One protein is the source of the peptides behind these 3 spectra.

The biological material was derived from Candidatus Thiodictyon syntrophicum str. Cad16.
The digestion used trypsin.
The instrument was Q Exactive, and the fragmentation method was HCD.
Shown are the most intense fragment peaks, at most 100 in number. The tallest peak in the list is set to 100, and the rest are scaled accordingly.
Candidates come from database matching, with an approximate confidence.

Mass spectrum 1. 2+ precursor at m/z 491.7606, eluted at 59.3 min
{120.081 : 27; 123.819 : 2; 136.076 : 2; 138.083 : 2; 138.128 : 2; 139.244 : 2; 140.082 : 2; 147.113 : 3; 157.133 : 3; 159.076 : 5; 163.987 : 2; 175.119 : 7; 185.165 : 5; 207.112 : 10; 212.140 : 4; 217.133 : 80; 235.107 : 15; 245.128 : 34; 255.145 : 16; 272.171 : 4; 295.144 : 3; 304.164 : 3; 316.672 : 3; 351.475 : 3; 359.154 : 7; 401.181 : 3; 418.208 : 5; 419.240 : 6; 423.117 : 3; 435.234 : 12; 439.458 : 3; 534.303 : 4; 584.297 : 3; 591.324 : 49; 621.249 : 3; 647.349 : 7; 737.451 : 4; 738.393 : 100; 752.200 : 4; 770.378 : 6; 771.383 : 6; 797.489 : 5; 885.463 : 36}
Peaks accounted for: 175.119 = y1, 272.171 = y2, 435.234 = y3, 534.303 = y4, 591.324 = y5, 738.393 = y6, 885.463 = y7, 245.128 = b2, 255.145 = y2-NH3, 418.208 = y3-NH3, 217.133 = a2, 295.144 = FF internal, 304.164 = FGV internal, 120.081 = Imm-F, 136.076 = Imm-Y
Sequence: PFFGVYPR - 0.99

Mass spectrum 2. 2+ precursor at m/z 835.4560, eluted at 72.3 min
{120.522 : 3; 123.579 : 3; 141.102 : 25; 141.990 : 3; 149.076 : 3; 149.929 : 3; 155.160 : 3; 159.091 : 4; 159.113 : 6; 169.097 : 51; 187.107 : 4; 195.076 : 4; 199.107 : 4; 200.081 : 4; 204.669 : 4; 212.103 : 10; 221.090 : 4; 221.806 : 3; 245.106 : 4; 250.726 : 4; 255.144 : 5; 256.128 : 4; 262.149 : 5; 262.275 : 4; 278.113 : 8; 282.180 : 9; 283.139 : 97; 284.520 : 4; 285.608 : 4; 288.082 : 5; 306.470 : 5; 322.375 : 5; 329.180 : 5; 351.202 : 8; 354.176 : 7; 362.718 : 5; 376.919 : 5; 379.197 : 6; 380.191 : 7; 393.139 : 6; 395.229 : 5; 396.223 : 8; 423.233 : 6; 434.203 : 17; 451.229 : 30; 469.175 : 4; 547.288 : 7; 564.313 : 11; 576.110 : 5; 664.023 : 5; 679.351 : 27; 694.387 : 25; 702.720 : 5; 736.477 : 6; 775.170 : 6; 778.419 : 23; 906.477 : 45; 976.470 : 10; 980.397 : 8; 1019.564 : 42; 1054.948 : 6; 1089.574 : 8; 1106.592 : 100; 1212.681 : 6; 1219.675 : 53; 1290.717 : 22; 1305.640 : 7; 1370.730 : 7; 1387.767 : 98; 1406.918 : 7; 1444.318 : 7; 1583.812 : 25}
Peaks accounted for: 262.149 = y2, 679.351 = y6, 778.419 = y7, 906.477 = y8, 1019.564 = y9, 1106.592 = y10, 1219.675 = y11, 1290.717 = y12, 1387.767 = y13, 694.387 = y13(2+), 169.097 = b2, 283.139 = b3, 380.191 = b4, 451.229 = b5, 564.313 = b6, 1089.574 = y10-NH3, 1370.730 = y13-NH3, 434.203 = b5-NH3, 547.288 = b6-NH3, 141.102 = a2, 255.144 = a3, 423.233 = a5, 159.113 = VS-CO internal, 187.107 = VS internal, 212.103 = NP internal, 282.180 = PAL internal, 329.180 = SIQ internal, 354.176 = ANPA internal, 396.223 = NPAL internal
Sequence: PANPALSIQVFNGVSR - 0.99

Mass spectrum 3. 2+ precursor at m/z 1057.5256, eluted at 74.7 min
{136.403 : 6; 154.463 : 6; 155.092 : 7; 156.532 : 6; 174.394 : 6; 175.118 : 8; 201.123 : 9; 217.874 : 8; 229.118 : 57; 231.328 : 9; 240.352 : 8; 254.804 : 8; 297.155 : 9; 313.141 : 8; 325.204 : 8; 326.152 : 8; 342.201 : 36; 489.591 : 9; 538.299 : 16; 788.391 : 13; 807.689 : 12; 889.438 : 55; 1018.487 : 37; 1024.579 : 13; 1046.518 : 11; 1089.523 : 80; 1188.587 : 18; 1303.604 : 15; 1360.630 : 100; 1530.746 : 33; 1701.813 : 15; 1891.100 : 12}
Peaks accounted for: 175.118 = y1, 538.299 = y4, 788.391 = y6, 889.438 = y7, 1018.487 = y8, 1089.523 = y9, 1188.587 = y10, 1303.604 = y11, 1360.630 = y12, 1530.746 = y14, 1701.813 = y16, 229.118 = b2, 342.201 = b3, 201.123 = a2
Sequence: VELAGNGLGDVAETSYYTVR - 0.99

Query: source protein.
Uncharacterized protein (THSYN_28855, A0A2K8UG91).

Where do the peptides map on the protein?
VELAGNGLGDVAETSYYTVR (9-28), PANPALSIQVFNGVSR (328-343), PFFGVYPR (407-414).

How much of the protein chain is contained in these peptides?
Residue count: 44 covered of 553 total (8%).